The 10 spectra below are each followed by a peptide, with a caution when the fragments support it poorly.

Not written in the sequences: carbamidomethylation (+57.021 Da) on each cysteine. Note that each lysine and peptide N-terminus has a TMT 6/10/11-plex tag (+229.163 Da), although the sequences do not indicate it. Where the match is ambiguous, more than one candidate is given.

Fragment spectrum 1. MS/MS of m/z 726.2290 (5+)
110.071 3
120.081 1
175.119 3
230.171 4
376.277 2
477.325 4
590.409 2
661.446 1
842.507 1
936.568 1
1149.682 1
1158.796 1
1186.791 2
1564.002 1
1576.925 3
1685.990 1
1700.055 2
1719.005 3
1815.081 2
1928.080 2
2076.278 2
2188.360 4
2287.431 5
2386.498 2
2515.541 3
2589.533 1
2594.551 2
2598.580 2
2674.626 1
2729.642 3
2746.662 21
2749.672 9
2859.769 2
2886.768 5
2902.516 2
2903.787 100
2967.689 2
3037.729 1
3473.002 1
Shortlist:
#1 DKPHVNVGTIGHVDHGKTTLTAAITK | 0.90
Mods: only the fixed ones
Theoretical neutral mass: 3626.1079 Da
Error: +0.2 ppm
From protein: Elongation factor Tu, mitochondrial (TUFM, P49411)
Peak labels:
110.071 3 imm H
120.081 1 ?
175.119 3 ?
230.171 4 intact tag
376.277 2 y1
477.325 4 y2
590.409 2 y3
661.446 1 y4
842.507 1 ?
936.568 1 b4
1149.682 1 b6
1158.796 1 ?
1186.791 2 ?
1564.002 1 ?
1576.925 3 b11
1685.990 1 ?
1700.055 2 y12
1719.005 3 ?
1815.081 2 y13
1928.080 2 b14
2076.278 2 ?
2188.360 4 ?
2287.431 5 ?
2386.498 2 ?
2515.541 3 ?
2589.533 1 ?
2594.551 2 ?
2598.580 2 ?
2674.626 1 ?
2729.642 3 ?
2746.662 21 ?
2749.672 9 ?
2859.769 2 ?
2886.768 5 ?
2902.516 2 ?
2903.787 100 ?
2967.689 2 ?
3037.729 1 b23
3473.002 1 ?

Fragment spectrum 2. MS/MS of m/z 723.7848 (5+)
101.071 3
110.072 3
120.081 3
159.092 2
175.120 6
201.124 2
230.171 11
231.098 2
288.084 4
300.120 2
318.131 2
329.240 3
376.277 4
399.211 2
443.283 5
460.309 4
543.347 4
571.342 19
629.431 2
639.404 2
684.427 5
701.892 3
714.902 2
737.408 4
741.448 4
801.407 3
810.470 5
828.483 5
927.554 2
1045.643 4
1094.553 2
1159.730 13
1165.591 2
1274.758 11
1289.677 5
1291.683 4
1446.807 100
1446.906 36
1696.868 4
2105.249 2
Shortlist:
#1 VNQIGSVTESLQACKLAQANGWGVM(ox)VSHR | 0.80
#2 VNQIGSVTESIQACKLAQSNGWGVMVSHR | 0.05
Peak labels, taking the likeliest candidate:
101.071 3 imm Q
110.072 3 imm H
120.081 3 ?
159.092 2 imm W
175.120 6 y1
201.124 2 ?
230.171 11 intact tag
231.098 2 ?
288.084 4 ?
300.120 2 internal-TES-H2O
318.131 2 internal-TES
329.240 3 b1
376.277 4 ?
399.211 2 y3
443.283 5 b2
460.309 4 ?
543.347 4 a3
571.342 19 b3
629.431 2 ?
639.404 2 ?
684.427 5 b4
701.892 3 ?
714.902 2 ?
737.408 4 y7-CH4SO
741.448 4 b5
801.407 3 y7
810.470 5 b6-H2O
828.483 5 b6
927.554 2 b7
1045.643 4 ?
1094.553 2 y10-CH4SO
1159.730 13 ?
1165.591 2 y11-CH4SO
1274.758 11 ?
1289.677 5 ?
1291.683 4 ?
1446.807 100 ?
1446.906 36 ?
1696.868 4 ?
2105.249 2 ?

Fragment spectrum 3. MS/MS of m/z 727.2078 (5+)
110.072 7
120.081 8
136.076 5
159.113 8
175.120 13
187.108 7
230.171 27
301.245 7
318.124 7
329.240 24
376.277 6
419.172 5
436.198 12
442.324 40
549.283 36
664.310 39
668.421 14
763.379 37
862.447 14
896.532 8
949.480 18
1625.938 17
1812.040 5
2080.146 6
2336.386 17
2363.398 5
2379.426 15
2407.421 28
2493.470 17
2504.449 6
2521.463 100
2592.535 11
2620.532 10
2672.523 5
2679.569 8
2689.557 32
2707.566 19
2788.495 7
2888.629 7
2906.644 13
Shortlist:
#1 VIPELNGKLTGM(ox)AFRVPTANVSVVDLTCR | 0.90
Mods: oxidation on M12
Theoretical neutral mass: 3630.9995 Da
Error: +0.8 ppm
From protein: Glyceraldehyde-3-phosphate dehydrogenase (GAPDH, P04406)
Peak labels:
110.072 7 ?
120.081 8 imm F
136.076 5 ?
159.113 8 internal-VS-CO
175.120 13 y1
187.108 7 internal-VS
230.171 27 intact tag
301.245 7 a1
318.124 7 y2-NH3
329.240 24 b1
376.277 6 ?
419.172 5 y3-NH3
436.198 12 y3
442.324 40 b2
549.283 36 y4
664.310 39 y5
668.421 14 b4
763.379 37 y6
862.447 14 y7
896.532 8 ?
949.480 18 y8
1625.938 17 ?
1812.040 5 ?
2080.146 6 ?
2336.386 17 ?
2363.398 5 ?
2379.426 15 ?
2407.421 28 ?
2493.470 17 ?
2504.449 6 ?
2521.463 100 ?
2592.535 11 ?
2620.532 10 ?
2672.523 5 ?
2679.569 8 ?
2689.557 32 ?
2707.566 19 ?
2788.495 7 ?
2888.629 7 ?
2906.644 13 ?

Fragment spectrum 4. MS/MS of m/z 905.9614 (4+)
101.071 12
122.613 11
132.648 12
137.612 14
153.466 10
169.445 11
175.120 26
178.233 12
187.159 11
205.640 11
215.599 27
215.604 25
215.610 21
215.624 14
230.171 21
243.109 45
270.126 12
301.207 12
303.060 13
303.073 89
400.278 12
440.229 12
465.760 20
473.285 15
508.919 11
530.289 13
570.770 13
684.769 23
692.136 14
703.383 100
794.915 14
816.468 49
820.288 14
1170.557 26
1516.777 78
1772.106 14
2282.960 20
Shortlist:
#1 AVTDSINQLITMCTQQAPGQKECDNALR | 0.90
Mods: only the fixed ones
Theoretical neutral mass: 3619.8162 Da
Error: +0.1 ppm
From protein: Talin-1 (TLN1, Q9Y490)
Peak labels:
101.071 12 imm Q
122.613 11 ?
132.648 12 ?
137.612 14 ?
153.466 10 ?
169.445 11 ?
175.120 26 y1
178.233 12 ?
187.159 11 ?
205.640 11 ?
215.599 27 ?
215.604 25 ?
215.610 21 ?
215.624 14 ?
230.171 21 intact tag
243.109 45 ?
270.126 12 ?
301.207 12 b1
303.060 13 ?
303.073 89 ?
400.278 12 b2
440.229 12 ?
465.760 20 ?
473.285 15 y4
508.919 11 ?
530.289 13 ?
570.770 13 ?
684.769 23 ?
692.136 14 ?
703.383 100 b5
794.915 14 ?
816.468 49 b6
820.288 14 ?
1170.557 26 ?
1516.777 78 ?
1772.106 14 ?
2282.960 20 ?

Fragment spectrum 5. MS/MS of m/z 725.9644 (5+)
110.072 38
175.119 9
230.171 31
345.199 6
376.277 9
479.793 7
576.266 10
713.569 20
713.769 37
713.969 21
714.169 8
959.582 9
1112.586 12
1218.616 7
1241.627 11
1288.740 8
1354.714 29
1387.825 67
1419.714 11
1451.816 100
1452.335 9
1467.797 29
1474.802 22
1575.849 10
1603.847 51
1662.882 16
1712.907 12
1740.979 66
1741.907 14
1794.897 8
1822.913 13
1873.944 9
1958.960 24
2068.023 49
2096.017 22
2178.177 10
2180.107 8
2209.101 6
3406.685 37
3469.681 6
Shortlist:
#1 DACIIEKGEEHCGHLIEAHKECM(ox)R | 0.90
Mods: oxidation on M23
Theoretical neutral mass: 3624.7878 Da
Error: -0.6 ppm
From protein: Cytochrome c oxidase copper chaperone (COX17, Q14061)
Peak labels:
110.072 38 imm H
175.119 9 y1
230.171 31 intact tag
345.199 6 b1
376.277 9 ?
479.793 7 ?
576.266 10 b3
713.569 20 ?
713.769 37 ?
713.969 21 ?
714.169 8 ?
959.582 9 ?
1112.586 12 y7-CH4SO
1218.616 7 ?
1241.627 11 y8-CH4SO
1288.740 8 b7
1354.714 29 y9-CH4SO
1387.825 67 ?
1419.714 11 ?
1451.816 100 ?
1452.335 9 ?
1467.797 29 y10-CH4SO
1474.802 22 b9
1575.849 10 a10
1603.847 51 b10
1662.882 16 ?
1712.907 12 ?
1740.979 66 ?
1741.907 14 ?
1794.897 8 ?
1822.913 13 ?
1873.944 9 ?
1958.960 24 y14-CH4SO
2068.023 49 ?
2096.017 22 ?
2178.177 10 ?
2180.107 8 ?
2209.101 6 ?
3406.685 37 ?
3469.681 6 ?

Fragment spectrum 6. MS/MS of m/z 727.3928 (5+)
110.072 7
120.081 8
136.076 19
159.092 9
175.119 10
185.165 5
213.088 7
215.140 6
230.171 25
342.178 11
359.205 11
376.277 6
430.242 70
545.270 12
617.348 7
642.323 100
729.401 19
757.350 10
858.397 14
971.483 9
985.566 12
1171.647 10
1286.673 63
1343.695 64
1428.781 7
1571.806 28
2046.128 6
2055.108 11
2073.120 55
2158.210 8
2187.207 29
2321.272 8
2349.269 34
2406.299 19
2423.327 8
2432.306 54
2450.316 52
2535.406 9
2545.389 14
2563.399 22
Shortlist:
#1 NRPTSISWDGLDSGKLYTLVLTDPDAPSR | 0.99
Mods: only the fixed ones
Theoretical neutral mass: 3631.9252 Da
Error: +0.7 ppm
From protein: Phosphatidylethanolamine-binding protein 1 (PEBP1, P30086)
Peak labels:
110.072 7 ?
120.081 8 ?
136.076 19 imm Y
159.092 9 imm W
175.119 10 y1
185.165 5 ?
213.088 7 internal-DP
215.140 6 internal-TL
230.171 25 intact tag
342.178 11 y3-NH3
359.205 11 y3
376.277 6 ?
430.242 70 y4
545.270 12 y5
617.348 7 internal-DSGK
642.323 100 y6
729.401 19 b16 3+
757.350 10 y7
858.397 14 y8
971.483 9 y9
985.566 12 b7
1171.647 10 b8
1286.673 63 b9
1343.695 64 b10
1428.781 7 ?
1571.806 28 b12
2046.128 6 ?
2055.108 11 b15-H2O
2073.120 55 b15
2158.210 8 ?
2187.207 29 ?
2321.272 8 a17
2349.269 34 b17
2406.299 19 ?
2423.327 8 ?
2432.306 54 b18-H2O
2450.316 52 b18
2535.406 9 a19
2545.389 14 b19-H2O
2563.399 22 b19

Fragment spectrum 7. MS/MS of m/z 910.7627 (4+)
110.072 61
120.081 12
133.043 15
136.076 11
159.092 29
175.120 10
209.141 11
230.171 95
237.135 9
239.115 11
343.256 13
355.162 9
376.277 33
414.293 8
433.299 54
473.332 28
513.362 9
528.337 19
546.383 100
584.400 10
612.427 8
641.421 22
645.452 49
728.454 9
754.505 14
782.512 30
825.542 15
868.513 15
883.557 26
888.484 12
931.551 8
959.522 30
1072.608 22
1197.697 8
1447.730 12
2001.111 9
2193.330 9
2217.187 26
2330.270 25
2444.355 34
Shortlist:
#1 LGQLSCALCNTPVKSELLWQTHVLGK | 0.99
Mods: only the fixed ones
Theoretical neutral mass: 3639.0249 Da
Error: -0.9 ppm
From protein: Zinc finger protein 830 (ZNF830, Q96NB3)
Peak labels:
110.072 61 imm H
120.081 12 ?
133.043 15 imm C(cam)
136.076 11 ?
159.092 29 imm W
175.120 10 ?
209.141 11 internal-HV-CO
230.171 95 intact tag
237.135 9 internal-HV
239.115 11 internal-TH
343.256 13 b1
355.162 9 ?
376.277 33 y1
414.293 8 ?
433.299 54 y2
473.332 28 ?
513.362 9 ?
528.337 19 b3
546.383 100 y3
584.400 10 ?
612.427 8 ?
641.421 22 b4
645.452 49 y4
728.454 9 b5
754.505 14 ?
782.512 30 y5
825.542 15 ?
868.513 15 ?
883.557 26 y6
888.484 12 b6
931.551 8 ?
959.522 30 b7
1072.608 22 b8
1197.697 8 y8
1447.730 12 b11
2001.111 9 b14
2193.330 9 y15
2217.187 26 b16
2330.270 25 b17
2444.355 34 ?

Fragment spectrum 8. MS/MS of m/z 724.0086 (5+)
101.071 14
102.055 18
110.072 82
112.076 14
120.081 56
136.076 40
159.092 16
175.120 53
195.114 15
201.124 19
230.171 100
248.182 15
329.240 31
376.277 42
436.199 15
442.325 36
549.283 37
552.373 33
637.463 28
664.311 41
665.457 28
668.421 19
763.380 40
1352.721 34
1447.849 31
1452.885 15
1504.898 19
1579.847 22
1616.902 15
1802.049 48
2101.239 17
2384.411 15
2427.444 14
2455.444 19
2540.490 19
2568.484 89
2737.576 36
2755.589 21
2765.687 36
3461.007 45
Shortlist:
#1 VIPELNGKLTGMAFRVPTANVSVVDLTCR | 0.90
Mods: only the fixed ones
Theoretical neutral mass: 3615.0046 Da
Error: +0.6 ppm
From protein: Glyceraldehyde-3-phosphate dehydrogenase (GAPDH, P04406)
Peak labels:
101.071 14 ?
102.055 18 imm E
110.072 82 ?
112.076 14 ?
120.081 56 imm F
136.076 40 ?
159.092 16 ?
175.120 53 y1
195.114 15 ?
201.124 19 ?
230.171 100 intact tag
248.182 15 ?
329.240 31 b1
376.277 42 ?
436.199 15 y3
442.325 36 b2
549.283 37 y4
552.373 33 ?
637.463 28 ?
664.311 41 y5
665.457 28 ?
668.421 19 b4
763.380 40 y6
1352.721 34 y23-NH3 2+
1447.849 31 ?
1452.885 15 ?
1504.898 19 ?
1579.847 22 ?
1616.902 15 ?
1802.049 48 ?
2101.239 17 ?
2384.411 15 ?
2427.444 14 ?
2455.444 19 ?
2540.490 19 a20
2568.484 89 b20
2737.576 36 b22-NH3
2755.589 21 ?
2765.687 36 ?
3461.007 45 ?

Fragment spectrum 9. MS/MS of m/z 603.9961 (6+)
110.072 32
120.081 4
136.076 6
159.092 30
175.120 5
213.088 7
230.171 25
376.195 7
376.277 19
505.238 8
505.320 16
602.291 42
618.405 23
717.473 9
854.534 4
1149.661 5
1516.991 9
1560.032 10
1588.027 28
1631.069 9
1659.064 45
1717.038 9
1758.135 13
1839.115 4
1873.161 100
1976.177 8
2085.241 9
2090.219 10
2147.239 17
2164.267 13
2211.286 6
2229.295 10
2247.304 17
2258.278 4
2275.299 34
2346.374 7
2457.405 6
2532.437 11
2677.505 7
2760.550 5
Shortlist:
#1 WTKVHELKEHNGQVTGIDWAPESNR | 0.90
Mods: only the fixed ones
Theoretical neutral mass: 3617.9311 Da
Error: +0.5 ppm
From protein: Actin-related protein 2/3 complex subunit 1B (ARPC1B, O15143)
Peak labels:
110.072 32 imm H
120.081 4 ?
136.076 6 ?
159.092 30 imm W
175.120 5 y1
213.088 7 ?
230.171 25 intact tag
376.195 7 y3
376.277 19 ?
505.238 8 y4
505.320 16 ?
602.291 42 y5
618.405 23 ?
717.473 9 ?
854.534 4 ?
1149.661 5 ?
1516.991 9 ?
1560.032 10 ?
1588.027 28 ?
1631.069 9 ?
1659.064 45 ?
1717.038 9 ?
1758.135 13 ?
1839.115 4 b9
1873.161 100 ?
1976.177 8 b10
2085.241 9 ?
2090.219 10 b11
2147.239 17 b12
2164.267 13 ?
2211.286 6 ?
2229.295 10 ?
2247.304 17 a13
2258.278 4 b13-NH3
2275.299 34 b13
2346.374 7 ?
2457.405 6 b15-H2O
2532.437 11 b16
2677.505 7 ?
2760.550 5 b18

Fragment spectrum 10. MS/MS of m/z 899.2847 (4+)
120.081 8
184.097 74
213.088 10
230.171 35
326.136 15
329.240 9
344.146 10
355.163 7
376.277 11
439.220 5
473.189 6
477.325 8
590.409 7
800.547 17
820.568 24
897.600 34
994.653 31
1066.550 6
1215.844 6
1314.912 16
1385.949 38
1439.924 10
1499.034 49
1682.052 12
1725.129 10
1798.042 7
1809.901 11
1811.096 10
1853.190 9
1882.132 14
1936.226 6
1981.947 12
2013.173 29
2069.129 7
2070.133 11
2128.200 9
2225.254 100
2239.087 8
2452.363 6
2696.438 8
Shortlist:
#1 KKASLVALPEQTASEEETPPPLLTK | 0.99
Mods: only the fixed ones
Theoretical neutral mass: 3593.1103 Da
Error: -0.2 ppm
From protein: Apoptotic chromatin condensation inducer in the nucleus (ACIN1, Q9UKV3)
Peak labels:
120.081 8 ?
184.097 74 ?
213.088 10 ?
230.171 35 intact tag
326.136 15 ?
329.240 9 ?
344.146 10 ?
355.163 7 internal-PEQ
376.277 11 y1
439.220 5 ?
473.189 6 ?
477.325 8 y2
590.409 7 y3
800.547 17 y5
820.568 24 ?
897.600 34 y6
994.653 31 y7
1066.550 6 ?
1215.844 6 b5
1314.912 16 b6
1385.949 38 b7
1439.924 10 ?
1499.034 49 b8
1682.052 12 ?
1725.129 10 b10
1798.042 7 ?
1809.901 11 ?
1811.096 10 ?
1853.190 9 b11
1882.132 14 ?
1936.226 6 b12-H2O
1981.947 12 ?
2013.173 29 ?
2069.129 7 ?
2070.133 11 ?
2128.200 9 ?
2225.254 100 ?
2239.087 8 ?
2452.363 6 ?
2696.438 8 ?

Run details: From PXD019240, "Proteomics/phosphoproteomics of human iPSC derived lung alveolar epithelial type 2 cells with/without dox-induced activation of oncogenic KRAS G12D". The sample was taken from Homo sapiens. Cleaved with trypsin. Mass spectrometer: Q Exactive HF-X. Charge deconvolution was applied to those fragments whose charge was readable.